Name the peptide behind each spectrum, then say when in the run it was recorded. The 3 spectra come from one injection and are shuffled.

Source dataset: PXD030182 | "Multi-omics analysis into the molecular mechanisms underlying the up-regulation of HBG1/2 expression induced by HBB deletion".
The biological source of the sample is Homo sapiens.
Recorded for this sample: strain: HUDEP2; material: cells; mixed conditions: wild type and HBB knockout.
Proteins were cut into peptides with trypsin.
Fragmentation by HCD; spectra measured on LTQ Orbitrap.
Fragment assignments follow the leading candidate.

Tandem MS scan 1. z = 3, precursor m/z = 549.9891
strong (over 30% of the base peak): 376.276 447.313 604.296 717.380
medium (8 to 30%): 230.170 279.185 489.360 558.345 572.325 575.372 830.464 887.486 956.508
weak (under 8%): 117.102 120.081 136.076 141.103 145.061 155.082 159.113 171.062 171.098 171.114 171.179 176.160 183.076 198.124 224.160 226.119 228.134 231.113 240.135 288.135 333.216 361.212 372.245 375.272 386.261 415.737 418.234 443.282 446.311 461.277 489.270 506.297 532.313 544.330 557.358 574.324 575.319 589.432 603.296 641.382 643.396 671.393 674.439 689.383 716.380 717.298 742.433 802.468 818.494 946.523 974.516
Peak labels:
376.276  y1 +K[TMT6plex]
447.313  y2 +A
224.160  y2 2+
575.372  y3 +Q
674.439  y4 +V
818.494  y6 +GS
361.212  b1 +[TMT6plex]-M
418.234  b2 +G
489.270  b3 +A
604.296  b4 +D
717.380  b5 +L
830.464  b6 +L
887.486  b7 +G
974.516  b8 +S
557.358  y3-H2O
558.345  y3-NH3
956.508  b8-H2O
333.216  a1
461.277  a3
689.383  a5
802.468  a6
946.523  a8
145.061  GS internal
171.114  LG internal
228.134  VQ internal
230.170  cleaved tag
Best hit: [TMT6plex]-MGADLLGSVQAK[TMT6plex] (confidence 99%)
Recorded at 91.1 min

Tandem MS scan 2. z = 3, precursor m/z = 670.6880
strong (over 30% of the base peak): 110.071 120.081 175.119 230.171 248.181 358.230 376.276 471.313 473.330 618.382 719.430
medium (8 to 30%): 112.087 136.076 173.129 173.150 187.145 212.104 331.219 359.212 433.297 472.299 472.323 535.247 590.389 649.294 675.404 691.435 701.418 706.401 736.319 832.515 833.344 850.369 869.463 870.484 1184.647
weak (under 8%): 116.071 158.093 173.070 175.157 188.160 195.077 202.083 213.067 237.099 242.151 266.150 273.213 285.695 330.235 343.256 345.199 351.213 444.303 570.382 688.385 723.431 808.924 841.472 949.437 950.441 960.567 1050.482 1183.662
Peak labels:
175.119  y1 +R
535.247  y5
649.294  y6 +N
736.319  y7 +S
850.369  y8 +N
949.437  y9 +V
1050.482  y10 +T
358.230  b1 +[TMT6plex]-Q
471.313  b2 +L
618.382  b3 +F
719.430  b4 +T
832.515  b5 +L
960.567  b6 +Q
158.093  y1-NH3
833.344  y8-NH3
701.418  b4-H2O
330.235  a1
590.389  a3
691.435  a4
202.083  NS internal
242.151  LQ internal
112.087  Imm-R-NH3
120.081  Imm-F
230.171  cleaved tag
950.441  y9 M+1
Best hit: [TMT6plex]-QLFTLQTVNSNGTSDR (confidence 99%)
Recorded at 82.2 min

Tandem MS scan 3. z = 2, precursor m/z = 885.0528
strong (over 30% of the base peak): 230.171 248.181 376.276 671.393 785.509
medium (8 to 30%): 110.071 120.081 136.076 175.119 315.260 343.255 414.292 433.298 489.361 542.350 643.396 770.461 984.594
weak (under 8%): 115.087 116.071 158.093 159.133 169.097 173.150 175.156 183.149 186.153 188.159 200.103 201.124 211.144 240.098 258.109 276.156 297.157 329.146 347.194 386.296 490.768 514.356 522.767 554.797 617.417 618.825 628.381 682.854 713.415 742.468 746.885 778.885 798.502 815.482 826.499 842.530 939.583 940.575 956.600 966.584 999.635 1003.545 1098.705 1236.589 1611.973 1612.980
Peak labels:
376.276  y1 +K[TMT6plex]
489.361  y2 +I
617.417  y3 +Q
785.509  y5 +PA
999.635  y7 +LT
1098.705  y8 +V
343.255  b1 +[TMT6plex]-L
414.292  b2 +A
542.350  b3 +Q
671.393  b4 +E
770.461  b5 +V
984.594  b7 +LT
966.584  b7-H2O
315.260  a1
386.296  a2
514.356  a3
643.396  a4
742.468  a5
956.600  a7
169.097  PA internal
200.103  AQ internal
240.098  QE-H2O internal
258.109  QE internal
297.157  PAQ internal
329.146  AQE internal
230.171  cleaved tag
Best hit: [TMT6plex]-LAQEVLTPAQIK[TMT6plex] (confidence 99%)
Recorded at 92.9 min